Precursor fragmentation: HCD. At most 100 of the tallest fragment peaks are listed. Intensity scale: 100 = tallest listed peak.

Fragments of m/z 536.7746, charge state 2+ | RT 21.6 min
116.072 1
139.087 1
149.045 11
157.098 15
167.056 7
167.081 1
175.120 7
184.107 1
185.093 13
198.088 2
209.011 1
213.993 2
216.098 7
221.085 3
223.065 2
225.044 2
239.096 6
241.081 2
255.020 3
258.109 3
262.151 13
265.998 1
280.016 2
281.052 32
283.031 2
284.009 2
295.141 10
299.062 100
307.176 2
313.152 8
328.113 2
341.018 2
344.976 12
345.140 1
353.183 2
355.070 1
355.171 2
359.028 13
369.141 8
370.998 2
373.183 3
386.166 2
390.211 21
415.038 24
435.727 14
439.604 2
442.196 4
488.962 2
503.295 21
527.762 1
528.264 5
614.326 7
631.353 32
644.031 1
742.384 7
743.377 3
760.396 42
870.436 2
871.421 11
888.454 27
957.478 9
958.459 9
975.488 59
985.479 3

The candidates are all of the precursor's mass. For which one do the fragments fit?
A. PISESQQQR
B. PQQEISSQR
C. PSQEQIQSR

C

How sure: near certain
Identified fragments: 157.098 = a2+ | 167.081 = b2-H2O+ | 175.120 = y1+ | 185.093 = b2+ | 198.088 = int SQ-H2O | 216.098 = int SQ | 258.109 = int QE | 262.151 = y2+ | 295.141 = b3-H2O+ | 307.176 = y5-H2O++ | 313.152 = b3+ | 345.140 = int SQE | 373.183 = y3-NH3+ | 386.166 = int QEQ | 390.211 = y3+ | 435.727 = y7-H2O++ | 442.196 = b4+ | 503.295 = y4+ | 528.264 = parent-NH3++ | 614.326 = y5-NH3+ | 631.353 = y5+ | 742.384 = y6-H2O+ | 743.377 = y6-NH3+ | 760.396 = y6+ | 871.421 = y7-NH3+ | 888.454 = y7+ | 957.478 = y8-H2O+ | 958.459 = y8-NH3+ | 975.488 = y8+